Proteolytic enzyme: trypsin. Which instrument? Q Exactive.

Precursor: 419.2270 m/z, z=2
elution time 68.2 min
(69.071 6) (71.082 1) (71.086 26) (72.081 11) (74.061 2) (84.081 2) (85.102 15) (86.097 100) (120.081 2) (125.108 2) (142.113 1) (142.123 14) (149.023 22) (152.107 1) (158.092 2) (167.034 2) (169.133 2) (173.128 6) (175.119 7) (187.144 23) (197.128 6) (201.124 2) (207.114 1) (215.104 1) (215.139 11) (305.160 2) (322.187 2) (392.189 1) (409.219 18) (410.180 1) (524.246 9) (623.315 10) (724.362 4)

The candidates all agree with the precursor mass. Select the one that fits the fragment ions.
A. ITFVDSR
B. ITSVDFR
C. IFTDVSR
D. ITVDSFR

The answer is D, ITVDSFR.

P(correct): 0.99
Peak assignments:
  72.08 imm(V)
  74.06 imm(T)
  86.10 imm(L/I)
  120.08 imm(F)
  158.09 y1-NH3
  173.13 internal TV-CO
  175.12 y1
  187.14 a2
  197.13 b2-H2O
  201.12 internal TV
  215.10 internal VD
  215.14 b2
  305.16 y2-NH3
  322.19 y2
  392.19 y3-NH3
  409.22 y3
  524.25 y4
  623.32 y5
  724.36 y6